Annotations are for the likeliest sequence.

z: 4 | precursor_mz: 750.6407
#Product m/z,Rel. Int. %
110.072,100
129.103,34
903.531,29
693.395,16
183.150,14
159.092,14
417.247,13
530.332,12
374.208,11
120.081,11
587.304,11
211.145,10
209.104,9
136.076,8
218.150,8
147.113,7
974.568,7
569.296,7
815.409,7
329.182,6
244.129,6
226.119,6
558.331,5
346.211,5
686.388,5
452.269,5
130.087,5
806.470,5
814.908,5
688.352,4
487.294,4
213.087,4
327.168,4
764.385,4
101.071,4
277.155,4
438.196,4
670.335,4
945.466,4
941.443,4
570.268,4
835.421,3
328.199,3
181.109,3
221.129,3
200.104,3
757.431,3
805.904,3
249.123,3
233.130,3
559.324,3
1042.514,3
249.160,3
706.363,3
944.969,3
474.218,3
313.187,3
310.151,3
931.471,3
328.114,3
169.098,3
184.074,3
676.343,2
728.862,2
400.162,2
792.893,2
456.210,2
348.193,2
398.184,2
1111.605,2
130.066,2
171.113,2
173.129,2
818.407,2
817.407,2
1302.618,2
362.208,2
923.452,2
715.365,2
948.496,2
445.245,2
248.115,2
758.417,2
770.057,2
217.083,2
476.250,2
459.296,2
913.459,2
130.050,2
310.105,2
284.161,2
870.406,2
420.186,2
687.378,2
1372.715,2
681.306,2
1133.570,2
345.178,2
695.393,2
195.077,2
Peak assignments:
* 147.113 = y1
* 218.150 = y2
* 346.211 = y3
* 417.247 = y4
* 530.332 = y5
* 693.395 = y6
* 806.470 = y7
* 903.531 = y8
* 452.269 = y8++
* 974.568 = y9
* 130.050 = b1
* 474.218 = b4
* 587.304 = b5
* 688.352 = b6
* 835.421 = b7
* 948.496 = b8
* 728.862 = b12++
* 764.385 = b13++
* 814.908 = b14++
* 944.969 = b16++
* 129.103 = y1-H2O
* 130.087 = y1-NH3
* 328.199 = y3-H2O
* 329.182 = y3-NH3
* 213.087 = b2-H2O
* 328.114 = b3-H2O
* 456.210 = b4-H2O
* 569.296 = b5-H2O
* 670.335 = b6-H2O
* 817.407 = b7-H2O
* 931.471 = b8-NH3
* 805.904 = b14-H2O++
* 169.098 = int AP
* 181.109 = int HA-CO
* 183.150 = int PL-CO
* 200.104 = int AQ
* 209.104 = int HA
* 211.145 = int PL
* 217.083 = int TD
* 221.129 = int TF-CO
* 244.129 = int DK
* 249.123 = int TF
* 249.160 = int LY-CO
* 277.155 = int LY
* 310.151 = int HAT
* 313.187 = int LAQ
* 327.168 = int TDK-H2O
* 345.178 = int TDK
* 348.193 = int YLA
* 362.208 = int ITF
* 374.208 = int PLY
* 398.184 = int PYH
* 445.245 = int APLY
* 476.250 = int YLAQ
* 487.294 = int PLYL
* 558.331 = int PLYLA
* 686.388 = int PLYLAQ
* 101.071 = imm. Q
* 110.072 = imm. H
* 120.081 = imm. F
* 136.076 = imm. Y
* 159.092 = imm. W
* 815.409 = b14++ M+1
* 818.407 = b7-H2O M+1
* 945.466 = b16++ M+1
Likeliest peptide: [Acetyl]-STDKITFLANWHATPYHAPLYLAQAK
Reliability: high
PTMs: acetylation on the N-terminus | Calculated mass: 2998.5341 Da | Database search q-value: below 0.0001 | Protein match: 4-amino-5-hydroxymethyl-2-methylpyrimidine phosphate synthase (nmt-1, A7UXC1) | Protein positions: 2-27 | Residues the ladder does not order: T2-K4, A9-H12, P15-Y16

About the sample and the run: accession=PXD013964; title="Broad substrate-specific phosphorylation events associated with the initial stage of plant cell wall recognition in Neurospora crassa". The sample was prepared from Neurospora crassa. Recorded for this sample: strain: FGSC 2489; genotype: wild type; medium: Vogel's salts, pre-grown on 2% sucrose; treatment: D-galacturonic acid + L-rhamnose; dose: 1 mM each; time: 2 minute. The protein sample was treated with trypsin for digestion. Instrument used: Q Exactive.